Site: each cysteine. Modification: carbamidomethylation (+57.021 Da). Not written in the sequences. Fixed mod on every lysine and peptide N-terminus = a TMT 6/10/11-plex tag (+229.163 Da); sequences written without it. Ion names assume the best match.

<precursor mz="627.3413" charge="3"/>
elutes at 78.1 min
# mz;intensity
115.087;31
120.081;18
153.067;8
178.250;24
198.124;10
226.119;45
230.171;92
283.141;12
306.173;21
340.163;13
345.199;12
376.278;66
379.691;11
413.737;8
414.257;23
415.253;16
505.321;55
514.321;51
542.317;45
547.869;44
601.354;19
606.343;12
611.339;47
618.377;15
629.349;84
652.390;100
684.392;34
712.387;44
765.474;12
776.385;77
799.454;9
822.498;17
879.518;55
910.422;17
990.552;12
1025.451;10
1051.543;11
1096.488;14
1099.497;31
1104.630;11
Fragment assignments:
- imm(F), 120.081
- int PQ-CO, 198.124
- int PQ, 226.119
- tag ion, 230.171
- int PQG, 283.141
- int PQGG, 340.163
- y_1, 376.278
- b_2, 414.257
- y_2, 505.321
- a_3, 514.321
- b_3, 542.317
- a_4, 601.354
- b_4-H2O, 611.339
- b_4, 629.349
- y_3, 652.390
- b_5-CH4SO, 712.387
- y_4, 765.474
- b_5, 776.385
- y_5, 822.498
- y_6, 879.518
- y_7-NH3, 990.552
- b_9-CH4SO, 1051.543
- y_8, 1104.630
Sequence: PSQSM[Oxidation]PQGGIFEK
Conf.: secure, 99%
Alternative assignments: none
Mods: oxidation on M5
Calculated monoisotopic mass: 1878.9915 Da
Precursor error: +5.6 ppm
Intensity explained: 74%
Bonds covered: 10 of 12
Protein match: Large ribosomal subunit protein uL24 (rplX, Q250M1)
Species: Desulfitobacterium hafniense
Measured neutral mass: 1879.002 Da

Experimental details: The sample analysed here came from Desulfitobacterium hafniense DCB-2. The sample: strain: DCB-2; material: cells; extract: OFF-Gel peptide fraction; fraction: 06. The protease here was trypsin. The instrument in this experiment was Orbitrap Fusion Lumos; ions were fragmented by HCD.